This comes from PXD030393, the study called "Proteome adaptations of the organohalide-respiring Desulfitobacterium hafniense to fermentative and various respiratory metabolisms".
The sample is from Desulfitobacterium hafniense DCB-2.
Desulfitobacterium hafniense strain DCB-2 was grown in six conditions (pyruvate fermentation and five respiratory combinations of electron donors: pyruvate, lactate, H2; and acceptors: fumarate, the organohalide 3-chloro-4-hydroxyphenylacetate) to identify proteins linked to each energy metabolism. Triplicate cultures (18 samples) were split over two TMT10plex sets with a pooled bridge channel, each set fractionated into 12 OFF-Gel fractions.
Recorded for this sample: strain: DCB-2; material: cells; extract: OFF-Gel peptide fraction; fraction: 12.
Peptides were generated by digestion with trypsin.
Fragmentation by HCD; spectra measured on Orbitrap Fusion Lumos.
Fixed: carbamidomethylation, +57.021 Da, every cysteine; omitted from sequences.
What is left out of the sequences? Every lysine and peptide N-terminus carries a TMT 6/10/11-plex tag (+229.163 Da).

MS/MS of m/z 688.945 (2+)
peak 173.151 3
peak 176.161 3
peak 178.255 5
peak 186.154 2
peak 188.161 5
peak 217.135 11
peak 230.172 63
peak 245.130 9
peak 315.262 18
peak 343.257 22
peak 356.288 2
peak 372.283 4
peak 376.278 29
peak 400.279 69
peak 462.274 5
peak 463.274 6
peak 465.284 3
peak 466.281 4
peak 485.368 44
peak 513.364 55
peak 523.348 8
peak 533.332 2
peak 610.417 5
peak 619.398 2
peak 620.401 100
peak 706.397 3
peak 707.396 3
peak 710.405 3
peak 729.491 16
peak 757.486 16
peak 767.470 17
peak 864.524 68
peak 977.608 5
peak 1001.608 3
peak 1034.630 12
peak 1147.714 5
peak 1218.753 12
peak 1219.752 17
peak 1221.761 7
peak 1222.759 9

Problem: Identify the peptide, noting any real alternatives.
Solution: LGLPFPFK
Match probability: 0.99
Runners-up: -

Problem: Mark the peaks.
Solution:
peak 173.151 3 unknown
peak 176.161 3 unknown
peak 178.255 5 unknown
peak 186.154 2 unknown
peak 188.161 5 unknown
peak 217.135 11 internal PF-CO
peak 230.172 63 whole tag
peak 245.130 9 internal PF
peak 315.262 18 a1
peak 343.257 22 b1
peak 356.288 2 unknown
peak 372.283 4 a2
peak 376.278 29 y1
peak 400.279 69 b2
peak 462.274 5 unknown
peak 463.274 6 unknown
peak 465.284 3 unknown
peak 466.281 4 unknown
peak 485.368 44 a3
peak 513.364 55 b3
peak 523.348 8 y2
peak 533.332 2 unknown
peak 610.417 5 b4
peak 619.398 2 unknown
peak 620.401 100 y3
peak 706.397 3 unknown
peak 707.396 3 unknown
peak 710.405 3 unknown
peak 729.491 16 a5
peak 757.486 16 b5
peak 767.470 17 y4
peak 864.524 68 y5
peak 977.608 5 y6
peak 1001.608 3 b7
peak 1034.630 12 y7
peak 1147.714 5 unknown
peak 1218.753 12 unknown
peak 1219.752 17 unknown
peak 1221.761 7 unknown
peak 1222.759 9 unknown

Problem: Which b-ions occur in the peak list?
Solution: b1, b2, b3, b4, b5 and b7.